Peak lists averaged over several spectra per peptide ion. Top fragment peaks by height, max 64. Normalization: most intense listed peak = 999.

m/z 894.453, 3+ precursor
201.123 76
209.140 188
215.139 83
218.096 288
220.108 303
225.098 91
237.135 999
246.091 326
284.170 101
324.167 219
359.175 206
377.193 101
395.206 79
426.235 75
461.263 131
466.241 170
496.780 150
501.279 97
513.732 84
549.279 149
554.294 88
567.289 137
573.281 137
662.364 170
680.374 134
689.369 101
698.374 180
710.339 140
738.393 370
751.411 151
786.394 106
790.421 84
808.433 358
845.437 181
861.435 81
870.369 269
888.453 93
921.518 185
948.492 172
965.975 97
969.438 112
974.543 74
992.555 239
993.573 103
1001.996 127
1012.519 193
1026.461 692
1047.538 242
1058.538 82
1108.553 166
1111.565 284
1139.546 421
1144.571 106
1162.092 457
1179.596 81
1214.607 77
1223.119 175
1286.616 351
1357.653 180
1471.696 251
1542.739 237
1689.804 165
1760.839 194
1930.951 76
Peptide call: VHSAATIAGIAFANAFLGVC[+57.0215]HSMAHK (secure)
Mods: carbamidomethylation on C20
Formula: C119H185N35O32S2
Theoretical neutral mass: 2680.3366 Da
Share of listed intensity explained: 69%
Cleavages seen: 22 of 25
Protein's organism: Escherichia coli
Residues the ladder does not order: S22-A24, H25-K26
Peak annotations: a2 (209.140) | int. TI (215.139) | int. HS (225.098) | b2 (237.135) | y2 (284.170) | b3 (324.167) | b4-H2O (377.193) | b4 (395.206) | b10++ (461.263) | b5 (466.241) | b11++ (496.780) | y9++ (513.732) | b6-H2O (549.279) | b6 (567.289) | y5 (573.281) | b7-H2O (662.364) | b7 (680.374) | b15-H2O++ (689.369) | b15++ (698.374) | y6 (710.339) | b8 (751.411) | b9-H2O (790.421) | b9 (808.433) | y25+++ (861.435) | y7 (870.369) | prec-H2O+++ (888.453) | b10 (921.518) | y18++ (965.975) | y8 (969.438) | b11-H2O (974.543) | b11 (992.555) | b11 M+1 (993.573) | y9 (1026.461) | y21++ (1108.553) | y10 (1139.546) | y23++ (1179.596) | y24-NH3++ (1214.607) | y24++ (1223.119) | y11 (1286.616) | y12 (1357.653) | y13 (1471.696) | y14 (1542.739) | y15 (1689.804) | y16 (1760.839) | y18 (1930.951)

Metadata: organism=Escherichia coli. Precursor fragmentation: HCD.